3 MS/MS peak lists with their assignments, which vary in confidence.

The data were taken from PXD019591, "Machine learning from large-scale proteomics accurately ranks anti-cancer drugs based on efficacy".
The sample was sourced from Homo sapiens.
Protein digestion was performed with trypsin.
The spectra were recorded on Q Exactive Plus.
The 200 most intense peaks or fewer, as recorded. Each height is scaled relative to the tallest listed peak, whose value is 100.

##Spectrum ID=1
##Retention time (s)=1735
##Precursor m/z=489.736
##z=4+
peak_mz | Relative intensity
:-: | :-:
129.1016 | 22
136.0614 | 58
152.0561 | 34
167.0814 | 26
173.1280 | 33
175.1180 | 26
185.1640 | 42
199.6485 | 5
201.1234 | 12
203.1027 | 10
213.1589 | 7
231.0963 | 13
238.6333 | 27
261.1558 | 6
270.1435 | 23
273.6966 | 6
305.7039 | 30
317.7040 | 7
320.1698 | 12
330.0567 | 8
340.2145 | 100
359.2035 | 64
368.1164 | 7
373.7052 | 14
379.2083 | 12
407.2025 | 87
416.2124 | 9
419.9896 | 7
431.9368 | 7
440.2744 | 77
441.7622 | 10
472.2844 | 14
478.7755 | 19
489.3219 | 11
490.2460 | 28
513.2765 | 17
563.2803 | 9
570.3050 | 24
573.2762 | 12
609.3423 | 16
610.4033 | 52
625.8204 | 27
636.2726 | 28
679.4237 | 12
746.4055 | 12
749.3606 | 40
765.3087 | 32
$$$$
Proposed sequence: RYSPSQNS[Phospho]PIHHIPSR (98%)
Calculated monoisotopic mass: 1954.9163 Da; From protein: Bcl-2-associated transcription factor 1 (BCLAF1, Q9NYF8); Residues whose order the peaks leave open: R1-Y2, P4-S8, P9-I10, P14-S15
Assignments: 175.12 y1 +R; 359.20 y3 +PS; 472.28 y4 +I; 609.34 y5 +H; 746.41 y6 +H; 373.71 y6^2+; 478.78 y8^2+ +PI; 320.17 b2 +RY; 407.20 b3 +S; 513.28 y9-H3PO4^2+; 570.31 y10-H3PO4^2+; 573.28 b5-H2O; 379.21 a3

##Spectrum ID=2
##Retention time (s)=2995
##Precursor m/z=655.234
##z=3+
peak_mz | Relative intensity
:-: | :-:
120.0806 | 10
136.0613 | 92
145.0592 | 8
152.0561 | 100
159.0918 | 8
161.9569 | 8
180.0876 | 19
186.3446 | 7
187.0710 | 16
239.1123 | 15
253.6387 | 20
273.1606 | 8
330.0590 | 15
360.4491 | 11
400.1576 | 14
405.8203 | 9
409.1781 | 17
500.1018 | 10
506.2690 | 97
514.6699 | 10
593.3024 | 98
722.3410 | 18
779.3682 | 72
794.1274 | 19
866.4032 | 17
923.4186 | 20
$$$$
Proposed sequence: THS[Phospho]TSS[Phospho]S[Phospho]LGSGESPFSR (20%) or THS[Phospho]TS[Phospho]SS[Phospho]LGSGESPFSR (20%) or THS[Phospho]TS[Phospho]S[Phospho]SLGSGESPFSR (20%) or THSTS[Phospho]S[Phospho]S[Phospho]LGSGESPFSR (10%)
These differ only in where the modification sits.
Assignments (best match): 506.27 y4; 253.64 y4^2+; 593.30 y5 +S; 722.34 y6 +E; 779.37 y7 +G; 866.40 y8 +S; 923.42 y9 +G; 239.11 b2 +TH; 409.18 b4-H3PO4; 145.06 int. GS; 187.07 int. GE; 120.08 F immonium

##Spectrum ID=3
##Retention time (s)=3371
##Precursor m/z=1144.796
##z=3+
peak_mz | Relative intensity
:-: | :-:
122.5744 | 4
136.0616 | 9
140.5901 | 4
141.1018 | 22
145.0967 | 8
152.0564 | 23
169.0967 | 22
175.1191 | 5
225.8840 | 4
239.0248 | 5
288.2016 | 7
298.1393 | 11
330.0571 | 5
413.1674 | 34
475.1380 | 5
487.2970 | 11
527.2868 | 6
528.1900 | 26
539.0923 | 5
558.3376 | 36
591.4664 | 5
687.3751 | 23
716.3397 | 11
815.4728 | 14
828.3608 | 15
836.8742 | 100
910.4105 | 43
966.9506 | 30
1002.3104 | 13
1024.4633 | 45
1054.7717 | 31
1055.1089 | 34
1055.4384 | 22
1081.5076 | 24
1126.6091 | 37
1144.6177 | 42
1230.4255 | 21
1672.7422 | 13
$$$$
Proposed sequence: ATPAEDDEDDDIDLFGS[Phospho]DNEEEDKEAAQLR (90%)
Calculated monoisotopic mass: 3431.3686 Da; From protein: Elongation factor 1-delta (EEF1D, P29692); Residues whose order the peaks leave open: A1-D18, N19-D23, A27-Q28
Assignments: 175.12 y1 +R; 288.20 y2 +L; 487.30 y4 +AQ; 558.34 y5 +A; 687.38 y6 +E; 815.47 y7 +K; 716.34 y12^2+; 1672.74 y15-H3PO4; 836.87 y15-H3PO4^2+; 910.41 y16-H3PO4^2+; 966.95 y17-H3PO4^2+; 1024.46 y18-H3PO4^2+; 145.10 a2; 141.10 int. PA-CO; 169.10 int. PA; 298.14 int. PAE; 413.17 int. PAED; 528.19 int. PAEDD